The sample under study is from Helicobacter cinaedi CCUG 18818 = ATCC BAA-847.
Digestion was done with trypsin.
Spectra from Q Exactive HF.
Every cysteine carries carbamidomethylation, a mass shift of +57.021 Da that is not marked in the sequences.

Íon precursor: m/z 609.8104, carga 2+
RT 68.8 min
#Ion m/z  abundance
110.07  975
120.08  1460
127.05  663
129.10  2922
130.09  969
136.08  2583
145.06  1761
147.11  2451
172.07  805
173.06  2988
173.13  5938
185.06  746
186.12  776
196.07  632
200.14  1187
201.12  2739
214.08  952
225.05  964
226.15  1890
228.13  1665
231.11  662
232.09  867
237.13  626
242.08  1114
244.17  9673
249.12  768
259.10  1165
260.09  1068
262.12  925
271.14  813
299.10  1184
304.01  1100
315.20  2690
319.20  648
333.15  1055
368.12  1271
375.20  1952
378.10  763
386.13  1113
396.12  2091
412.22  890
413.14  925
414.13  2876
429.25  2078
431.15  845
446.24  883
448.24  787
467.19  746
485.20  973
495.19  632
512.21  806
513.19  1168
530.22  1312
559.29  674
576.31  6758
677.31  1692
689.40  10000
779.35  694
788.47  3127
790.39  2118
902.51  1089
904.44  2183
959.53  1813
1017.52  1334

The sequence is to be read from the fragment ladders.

Precursor: m/z 609.8104; charge: 2+; neutral mass: 1217.606 Da.

y ions read from the C-terminal end; the starting point is water plus a proton (19.018):
y1 147.11: +128.09 = K
y2 244.17: +97.06 = P
y3 315.20: +71.03 = A
y4 429.25: +114.05 = N
y5 576.31: +147.06 = F
y6 689.40: +113.09 = L/I
y7 788.47: +99.07 = V
y8 902.51: +114.04 = N
y9 959.53: +57.02 = G
Subtracting the last y ion from MH+: 259.08 = possibly C(+57.02) + V, or M + Q

b series, reading in from the N-terminus, initial value a proton (1.007):
b2 173.06: +172.05 = possibly D + G
b3 260.09: +87.03 = S
b5 431.15: +171.06 = possibly G + N
b6 530.22: +99.07 = V

What the steps support is (172.05 Da)SGNVLFNAPK; they leave the rest open. Each L may be isoleucine.

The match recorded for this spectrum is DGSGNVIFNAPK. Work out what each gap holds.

172.05 = DG (calculated 172.048)
Whole peptide: calculated 1217.604 Da, measured 1217.606.

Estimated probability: 99%
Peak annotations: 689.40 [y6+] | 244.17 [y2+] | 576.31 [y5+] | 788.47 [y7+] | 173.06 [b2+] | 129.10 [y1-H2O+] | 414.13 [b5-NH3+] | 315.20 [y3+] | 147.11 [y1+] | 429.25 [y4+] | 375.20 [internal IFN] | 226.15 [y2-H2O+] | 959.53 [y9+] | 145.06 [a2+] | 120.08 [imm F] | 530.22 [b6+] | 299.10 [b4-H2O+] | 513.19 [b6-NH3+] | 259.10 [internal SGN] | 242.08 [b3-H2O+] | 902.51 [y8+] | 260.09 [b3+] | 333.15 [internal FNA] | 130.09 [y1-NH3+] | 262.12 [internal FN] | 413.14 [b5-H2O+] | 412.22 [y4-NH3+] | 446.24 [internal IFNA] | 232.09 [a3+] | 431.15 [b5+] | 271.14 [internal GNV] | 512.21 [b6-H2O+] | 172.07 [internal GN] | 559.29 [y5-NH3+]
Another precursor seems to contribute: SLLNINDEATK, charge 2, m/z 609.32; its peaks: 201.12 [b2+] | 319.20 [y3+] | 448.24 [y4+] | 677.31 [y6+] | 790.39 [y7+] | 904.44 [y8+] | 1017.52 [y9+]